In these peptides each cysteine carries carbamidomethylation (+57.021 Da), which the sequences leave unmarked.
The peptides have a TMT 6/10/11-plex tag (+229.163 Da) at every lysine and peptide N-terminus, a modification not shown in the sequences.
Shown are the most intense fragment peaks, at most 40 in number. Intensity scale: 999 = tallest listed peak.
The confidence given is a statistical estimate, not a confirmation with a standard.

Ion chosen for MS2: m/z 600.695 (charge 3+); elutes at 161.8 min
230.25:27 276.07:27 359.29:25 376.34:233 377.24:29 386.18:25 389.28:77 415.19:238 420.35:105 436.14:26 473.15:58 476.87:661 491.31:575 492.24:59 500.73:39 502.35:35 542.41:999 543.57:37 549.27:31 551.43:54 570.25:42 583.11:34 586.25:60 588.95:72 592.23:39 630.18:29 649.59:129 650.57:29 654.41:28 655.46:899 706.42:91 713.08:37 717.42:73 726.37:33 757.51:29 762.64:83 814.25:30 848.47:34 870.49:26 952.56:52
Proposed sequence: NAPVDLLMLLDK
Est. probability: 99%
PTMs: only the fixed ones
Molecular formula: C76[13C]8H144N16[15N]2O22S
Theoretical neutral mass: 1799.0632 Da
Matched intensity: 77%
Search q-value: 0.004
Taxon: Paratrimastix pyriformis
Measured neutral mass: 1799.063 Da
Order taken from the database: N1-A2, P3-D5
Peak assignments: 542.41 is b8^2 | 655.46 is b10^2 | 476.87 is b7^2 | 491.31 is y2 | 415.19 is b2 | 376.34 is y1 | 420.35 is b6^2 | 717.42 is y4 | 492.24 is y2 iso1 | 952.56 is b7 | 713.08 is b11^2 | 848.47 is y5 | 726.37 is b5 | 377.24 is y1 iso1

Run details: The sample was prepared from Paratrimastix pyriformis. For digestion, trypsin was used. Mass spectrometer Orbitrap Fusion, fragmentation CID. Fragments were measured at unit resolution, so match them within 0.5 m/z.